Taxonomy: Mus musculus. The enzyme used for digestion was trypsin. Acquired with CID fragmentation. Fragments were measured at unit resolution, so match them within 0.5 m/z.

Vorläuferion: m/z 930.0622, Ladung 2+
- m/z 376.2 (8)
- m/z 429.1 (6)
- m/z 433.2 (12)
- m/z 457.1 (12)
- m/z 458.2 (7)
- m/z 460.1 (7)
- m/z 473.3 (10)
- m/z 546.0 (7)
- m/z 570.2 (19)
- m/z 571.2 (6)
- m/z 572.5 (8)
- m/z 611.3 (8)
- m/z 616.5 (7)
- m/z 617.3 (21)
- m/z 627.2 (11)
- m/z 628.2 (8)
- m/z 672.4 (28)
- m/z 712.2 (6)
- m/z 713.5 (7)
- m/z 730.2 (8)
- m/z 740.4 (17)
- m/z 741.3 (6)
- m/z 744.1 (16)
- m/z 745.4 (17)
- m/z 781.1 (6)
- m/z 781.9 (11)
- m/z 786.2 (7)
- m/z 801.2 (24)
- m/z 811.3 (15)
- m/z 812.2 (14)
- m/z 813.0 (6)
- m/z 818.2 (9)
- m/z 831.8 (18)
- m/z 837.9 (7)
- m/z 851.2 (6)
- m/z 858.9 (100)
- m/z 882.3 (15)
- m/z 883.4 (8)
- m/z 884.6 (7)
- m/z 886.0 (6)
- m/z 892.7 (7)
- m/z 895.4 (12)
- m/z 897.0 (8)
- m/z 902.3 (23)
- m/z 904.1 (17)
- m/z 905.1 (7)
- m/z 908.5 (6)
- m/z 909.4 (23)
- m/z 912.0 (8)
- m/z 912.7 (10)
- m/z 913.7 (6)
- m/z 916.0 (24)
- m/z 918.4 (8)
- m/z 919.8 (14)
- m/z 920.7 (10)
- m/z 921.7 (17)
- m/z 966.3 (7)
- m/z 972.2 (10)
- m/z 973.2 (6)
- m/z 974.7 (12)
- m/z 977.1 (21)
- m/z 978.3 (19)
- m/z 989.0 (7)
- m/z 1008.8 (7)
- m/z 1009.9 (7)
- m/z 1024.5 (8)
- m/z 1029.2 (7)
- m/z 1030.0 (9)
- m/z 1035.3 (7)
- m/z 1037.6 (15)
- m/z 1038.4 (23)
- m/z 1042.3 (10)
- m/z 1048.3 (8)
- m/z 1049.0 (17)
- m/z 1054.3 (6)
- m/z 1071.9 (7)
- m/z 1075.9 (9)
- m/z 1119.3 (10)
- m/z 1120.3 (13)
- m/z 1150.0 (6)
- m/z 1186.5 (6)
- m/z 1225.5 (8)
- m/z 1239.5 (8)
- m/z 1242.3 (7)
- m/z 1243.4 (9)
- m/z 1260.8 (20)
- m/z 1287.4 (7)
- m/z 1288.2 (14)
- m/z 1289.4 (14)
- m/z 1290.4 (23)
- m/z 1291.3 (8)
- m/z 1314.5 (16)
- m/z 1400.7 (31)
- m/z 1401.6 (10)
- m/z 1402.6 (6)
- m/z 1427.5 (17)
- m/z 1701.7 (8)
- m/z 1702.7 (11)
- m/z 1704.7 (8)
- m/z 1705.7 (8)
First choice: (tmt)-GGLIGLAAC(cam)SIALGK(tmt) (99%)
Molecular formula: C77[13C]8H149N19[15N]2O22S; Calculated monoisotopic mass: 1858.1116 Da; Precursor error: -0.9 ppm; Share of listed intensity explained: 18%; Bond coverage: 11 of 14; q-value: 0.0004; Source protein: Protein VAC14 homolog (Vac14, Q80WQ2)
Peaks accounted for: 376.2 -> y1, 429.1 -> a3, 433.2 -> y2, 457.1 -> b3, 570.2 -> b4, 571.2 -> b4 iso1, 617.3 -> y4, 627.2 -> b5, 730.2 -> y5, 740.4 -> b6, 741.3 -> b6 iso1, 811.3 -> b7, 882.3 -> b8, 883.4 -> b8 iso1, 1024.5 -> b9-H2O, 1042.3 -> b9, 1048.3 -> y8, 1119.3 -> y9, 1289.4 -> y11